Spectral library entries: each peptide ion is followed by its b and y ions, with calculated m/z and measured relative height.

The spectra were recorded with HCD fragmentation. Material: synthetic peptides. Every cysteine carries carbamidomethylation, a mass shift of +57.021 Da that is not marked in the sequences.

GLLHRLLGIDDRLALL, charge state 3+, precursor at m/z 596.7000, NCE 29
132.102 33 y1
171.113 22 b2
245.186 15 y2
284.197 6 b3
289.182 12 b5++
316.223 1 y3
345.724 25 b6++
402.266 37 b7++
421.256 4 b4
430.777 21 b8++
487.319 12 b9++
544.832 11 b10++
577.357 6 b5
585.408 5 y5
602.346 3 b11++
680.396 4 b12++
684.422 27 y12++
690.441 9 b6
700.435 16 y6
736.938 4 b13++
752.952 100 y13++
772.457 47 b14++
803.525 4 b7
809.494 70 y14++
815.462 36 y7
828.999 46 b15++
860.547 9 b8
928.546 4 y8
985.568 29 y9
1088.657 2 b10
1098.652 4 y10
1211.736 2 y11

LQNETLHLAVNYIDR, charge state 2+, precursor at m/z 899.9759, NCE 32
175.119 50 y1
242.150 34 b2
290.146 8 y2
356.193 14 b3
485.235 11 b4
550.796 18 y9++
566.293 10 y4
586.283 11 b5
680.336 25 y5
722.383 7 y12++
779.405 57 y6
836.426 29 b7
843.434 9 y14++
850.442 100 y7
949.510 26 b8
963.526 75 y8
1100.585 98 y9
1119.616 12 b10
1314.716 30 y11
1443.759 7 y12
1557.802 21 y13

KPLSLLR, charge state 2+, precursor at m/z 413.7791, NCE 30
175.119 8 y1
226.155 7 b2
288.203 1 y2
339.239 3 b3
349.732 43 y6++
401.287 3 y3
426.271 1 b4
488.319 22 y4
539.355 1 b5
601.403 28 y5
652.439 2 b6
698.456 100 y6

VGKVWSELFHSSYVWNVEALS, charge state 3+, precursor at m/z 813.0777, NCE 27
106.050 1 y1
110.071 2 immonium H
219.134 25 y2
285.192 3 b3
290.171 3 y3
384.261 3 b4
419.214 3 y4
518.282 2 y5
635.833 2 b11++
679.349 2 b12++
760.880 17 b13++
810.414 75 b14++
903.454 35 b15++
917.473 3 y8
960.476 100 b16++
1010.010 33 b17++
1074.531 24 b18++
1110.050 44 b19++

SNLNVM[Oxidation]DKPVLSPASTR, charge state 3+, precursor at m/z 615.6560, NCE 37
175.119 11 y1
202.082 73 b2
266.148 19 y5++
276.167 2 y2
309.664 1 y6++
315.166 9 b3
363.199 7 y3
429.209 3 b4
434.236 16 y4
464.267 3 y9++
508.247 1 b9++
528.314 4 y10++
531.289 61 y5
585.828 1 y11++
618.321 50 y6
659.345 6 y12++
675.313 1 b6
708.879 2 y13++
731.405 34 y7
765.901 4 y14++
822.443 2 y15++
830.473 10 y8
927.526 100 y9
1055.621 7 y10
1170.648 6 y11
1317.683 1 y12

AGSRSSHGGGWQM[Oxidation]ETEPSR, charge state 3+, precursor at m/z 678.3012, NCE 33
175.119 17 y1
216.098 3 b3
262.151 5 y2
342.165 25 b7++
359.204 100 y3
370.675 32 b8++
399.186 31 b9++
427.697 67 b10++
433.190 4 y7++
488.246 26 y4
497.219 6 y8++
520.736 49 b11++
546.263 15 b6
584.766 86 b12++
589.294 57 y5
658.283 29 b13++
683.322 43 b7
718.337 57 y6
722.805 16 b14++
740.343 10 b8
744.320 4 y13++
773.329 6 b15++
797.365 17 b9
837.850 19 b16++
854.386 31 b10
865.372 47 y7
886.376 5 b17++
993.431 21 y8
1040.466 21 b11
1168.524 5 b12
1350.574 6 y12

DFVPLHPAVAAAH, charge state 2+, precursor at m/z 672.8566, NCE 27
156.077 22 y1
227.114 7 y2
263.103 36 b2
362.171 11 b3
369.188 3 y4
387.206 12 y8++
492.275 100 y10++
541.809 13 y11++
615.343 7 y12++
636.346 29 y7
709.367 9 b6
773.405 6 y8
983.542 52 y10
1047.562 3 b10
1118.599 5 b11
1189.636 15 b12

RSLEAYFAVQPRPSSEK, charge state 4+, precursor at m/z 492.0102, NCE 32
147.113 14 y1
243.637 2 b4++
244.140 1 b2
276.155 1 y2
279.156 1 b5++
357.224 12 b3
360.687 1 b6++
363.187 1 y3
400.717 11 y7++
415.891 2 y11+++
434.222 1 b7++
464.746 19 y8++
470.245 3 y12+++
473.589 2 b12+++
486.267 50 b4
514.280 38 y9++
519.274 1 b9++
547.272 5 y5
549.799 83 y10++
557.304 100 b5
563.962 1 b15+++
623.333 78 y11++
703.373 2 y6
704.865 7 y12++
709.881 1 b12++
720.367 46 b6
740.383 3 y13++
758.407 2 b13++
800.426 47 y7
867.436 5 b7
928.485 14 y8
938.473 3 b8
1027.553 7 y9
1098.590 4 y10

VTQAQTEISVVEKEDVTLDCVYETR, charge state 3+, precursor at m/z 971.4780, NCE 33
175.119 26 y1
201.123 32 b2
276.167 53 y2
329.182 25 b3
400.219 25 b4
405.209 19 y3
568.273 48 y4
667.341 19 y5
814.385 16 y13++
827.372 100 y6
928.441 20 y15++
942.399 52 y7
1021.491 24 y17++
1055.483 57 y8
1078.033 17 y18++
1142.554 15 y19++
1156.530 92 y9
1193.078 18 y20++
1255.599 49 y10
1257.107 12 y21++
1292.626 13 y22++
1370.626 58 y11
1499.668 60 y12
1627.763 29 y13
1756.806 19 y14

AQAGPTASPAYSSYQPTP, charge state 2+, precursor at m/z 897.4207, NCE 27
116.071 25 y1
136.074 19 immonium Y
200.103 13 b2
217.118 11 y2
271.140 6 b3
314.171 100 y3
328.162 5 b4
425.214 3 b5
442.230 10 y4
526.262 6 b6
597.299 20 b7
684.331 29 b8
779.357 5 y7
852.421 13 b10
1015.484 18 b11
1102.516 7 b12
1110.510 15 y10
1189.548 9 b13
1197.542 6 y11
1352.612 8 b14
1369.627 7 y13
1480.670 32 b15

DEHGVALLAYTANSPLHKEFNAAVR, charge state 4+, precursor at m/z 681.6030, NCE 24
175.119 2 y1
245.077 1 b2
345.224 1 y3
361.677 5 b7++
382.136 4 b3
416.262 1 y4
418.219 20 b8++
427.907 2 y11+++
439.157 2 b4
453.738 29 b9++
456.918 1 y12+++
467.759 3 y8++
494.932 3 y13+++
518.611 5 y14+++
530.305 3 y5
535.269 14 b10++
536.288 7 y9++
538.226 6 b5
552.294 22 y15+++
585.793 21 b11++
592.830 1 y10++
606.648 34 y16+++
609.263 13 b6
630.327 17 y17+++
641.357 24 y11++
668.022 6 y18+++
678.333 3 b13++
683.013 2 b19+++
684.873 21 y12++
705.716 1 y19+++
721.849 6 b14++
722.347 51 b7
729.395 2 y20+++
732.036 1 b20+++
741.894 72 y13++
762.418 1 y21+++
777.413 85 y14++
781.425 2 y22+++
806.416 4 y7
827.112 1 y23+++
827.937 100 y15++
835.431 34 b8
895.447 1 b17++
906.468 59 b9
909.468 55 y16++
934.510 2 y8
944.987 28 y17++
1001.529 3 y18++
1069.531 8 b10
1170.579 1 b11
1281.706 1 y11

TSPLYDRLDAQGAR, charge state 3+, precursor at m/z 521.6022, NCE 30
175.119 3 y1
189.087 12 b2
303.178 2 y3
431.236 2 y4
443.746 9 y8++
501.260 16 y9++
502.273 10 y5
582.791 79 y10++
617.300 2 y6
630.815 1 b11++
639.333 52 y11++
687.860 100 y12++
730.384 2 y7
731.376 7 y13++

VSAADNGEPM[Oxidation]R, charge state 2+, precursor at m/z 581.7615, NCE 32
175.119 13 y1
187.108 42 b2
258.145 20 b3
322.154 3 y2
329.182 9 b4
360.161 5 y6++
417.674 3 y7++
419.207 100 y3
444.209 9 b5
453.193 7 y8++
488.711 4 y9++
532.227 6 y10++
548.250 15 y4
558.252 2 b6
605.271 53 y5
615.273 1 b7
719.314 57 y6
744.316 3 b8
834.341 89 y7
841.369 41 b9
905.378 60 y8
976.415 42 y9
1063.447 38 y10